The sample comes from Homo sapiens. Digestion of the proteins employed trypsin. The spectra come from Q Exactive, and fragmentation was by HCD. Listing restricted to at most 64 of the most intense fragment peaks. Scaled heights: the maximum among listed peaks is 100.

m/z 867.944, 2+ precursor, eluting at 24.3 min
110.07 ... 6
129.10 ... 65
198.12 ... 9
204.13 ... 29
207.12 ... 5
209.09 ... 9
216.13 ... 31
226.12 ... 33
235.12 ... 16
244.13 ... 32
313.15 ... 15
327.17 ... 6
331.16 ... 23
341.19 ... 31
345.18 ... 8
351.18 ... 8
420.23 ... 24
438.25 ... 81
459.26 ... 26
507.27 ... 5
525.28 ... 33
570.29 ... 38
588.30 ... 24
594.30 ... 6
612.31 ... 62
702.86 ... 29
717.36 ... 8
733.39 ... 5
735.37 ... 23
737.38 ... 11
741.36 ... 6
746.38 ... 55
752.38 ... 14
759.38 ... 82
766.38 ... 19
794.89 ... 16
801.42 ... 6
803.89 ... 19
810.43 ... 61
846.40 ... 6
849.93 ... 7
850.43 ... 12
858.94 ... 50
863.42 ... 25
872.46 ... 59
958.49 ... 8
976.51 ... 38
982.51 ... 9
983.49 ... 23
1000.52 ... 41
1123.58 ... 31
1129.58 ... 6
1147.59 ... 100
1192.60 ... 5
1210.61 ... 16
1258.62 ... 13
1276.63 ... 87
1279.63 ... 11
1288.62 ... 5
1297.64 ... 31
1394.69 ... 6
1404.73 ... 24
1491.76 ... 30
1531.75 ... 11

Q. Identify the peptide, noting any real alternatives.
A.
* DKSKEFQLFSSPHGK 99%

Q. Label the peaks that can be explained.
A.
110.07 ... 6 imm(H)
129.10 ... 65 y1-H2O
198.12 ... 9 unassigned
204.13 ... 29 y2
207.12 ... 5 PH-CO internal
209.09 ... 9 unassigned
216.13 ... 31 a2
226.12 ... 33 b2-H2O
235.12 ... 16 PH internal
244.13 ... 32 b2
313.15 ... 15 b3-H2O
327.17 ... 6 SKE-H2O internal
331.16 ... 23 b3
341.19 ... 31 y3
345.18 ... 8 SKE internal
351.18 ... 8 unassigned
420.23 ... 24 y4-H2O
438.25 ... 81 y4
459.26 ... 26 b4
507.27 ... 5 y5-H2O
525.28 ... 33 y5
570.29 ... 38 b5-H2O
588.30 ... 24 b5
594.30 ... 6 y6-H2O
612.31 ... 62 y6
702.86 ... 29 y12++
717.36 ... 8 b6-H2O
733.39 ... 5 unassigned
735.37 ... 23 b6
737.38 ... 11 y13-H2O++
741.36 ... 6 y7-H2O
746.38 ... 55 y13++
752.38 ... 14 unassigned
759.38 ... 82 y7
766.38 ... 19 b13++
794.89 ... 16 b14++
801.42 ... 6 y14-H2O++
803.89 ... 19 unassigned
810.43 ... 61 y14++
846.40 ... 6 b7-NH3
849.93 ... 7 unassigned
850.43 ... 12 unassigned
858.94 ... 50 prec-H2O++
863.42 ... 25 b7
872.46 ... 59 y8
958.49 ... 8 b8-H2O
976.51 ... 38 b8
982.51 ... 9 y9-H2O
983.49 ... 23 y9-NH3
1000.52 ... 41 y9
1123.58 ... 31 b9
1129.58 ... 6 y10-H2O
1147.59 ... 100 y10
1192.60 ... 5 b10-H2O
1210.61 ... 16 b10
1258.62 ... 13 y11-H2O
1276.63 ... 87 y11
1279.63 ... 11 b11-H2O
1288.62 ... 5 unassigned
1297.64 ... 31 b11
1394.69 ... 6 b12
1404.73 ... 24 y12
1491.76 ... 30 y13
1531.75 ... 11 b13

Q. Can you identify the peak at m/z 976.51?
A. m/z 976.51: b8, the first 8 residues (DKSKEFQL), charge 1+.

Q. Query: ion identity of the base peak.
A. mz=1147.59; ion=y10; description=the last 10 residues (FQLFSSPHGK), charge 1+

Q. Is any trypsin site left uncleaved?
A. The enzyme failed to cut after K2 and K4, giving a count of 2.